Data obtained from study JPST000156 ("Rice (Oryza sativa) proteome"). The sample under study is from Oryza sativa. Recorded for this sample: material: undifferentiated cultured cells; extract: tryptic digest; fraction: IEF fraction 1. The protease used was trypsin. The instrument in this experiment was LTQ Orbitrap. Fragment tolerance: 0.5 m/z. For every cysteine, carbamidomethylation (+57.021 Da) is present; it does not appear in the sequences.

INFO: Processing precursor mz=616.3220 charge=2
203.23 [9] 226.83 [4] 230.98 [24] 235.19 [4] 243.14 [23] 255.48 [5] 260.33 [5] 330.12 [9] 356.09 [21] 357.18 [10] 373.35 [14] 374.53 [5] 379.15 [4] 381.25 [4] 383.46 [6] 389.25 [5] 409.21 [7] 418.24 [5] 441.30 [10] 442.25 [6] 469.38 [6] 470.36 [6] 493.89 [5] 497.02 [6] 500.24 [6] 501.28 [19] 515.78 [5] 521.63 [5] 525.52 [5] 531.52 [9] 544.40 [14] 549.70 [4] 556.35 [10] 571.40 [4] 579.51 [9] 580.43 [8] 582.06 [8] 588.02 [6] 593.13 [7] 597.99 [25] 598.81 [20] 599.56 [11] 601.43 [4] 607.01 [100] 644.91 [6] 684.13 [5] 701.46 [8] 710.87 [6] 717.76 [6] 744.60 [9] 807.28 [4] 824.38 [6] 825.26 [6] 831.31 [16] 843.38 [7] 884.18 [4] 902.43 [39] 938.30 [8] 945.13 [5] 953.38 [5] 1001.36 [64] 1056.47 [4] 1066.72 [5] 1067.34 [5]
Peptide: TEVADDLVLEK (confidence 0.99)
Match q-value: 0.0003
Observed mass: 1230.629 Da
Residues the ladder does not order: T1-E2, L7-V8, L9-K11
Ions assigned: 203.23 a2, 230.98 b2, 330.12 b3, 389.25 y3, 501.28 y9 2+, 601.43 y5, 607.01 p-H2O 2+, 825.26 b8-H2O, 831.31 y7, 843.38 b8, 902.43 y8, 938.30 b9-H2O, 1001.36 y9, 1067.34 b10-H2O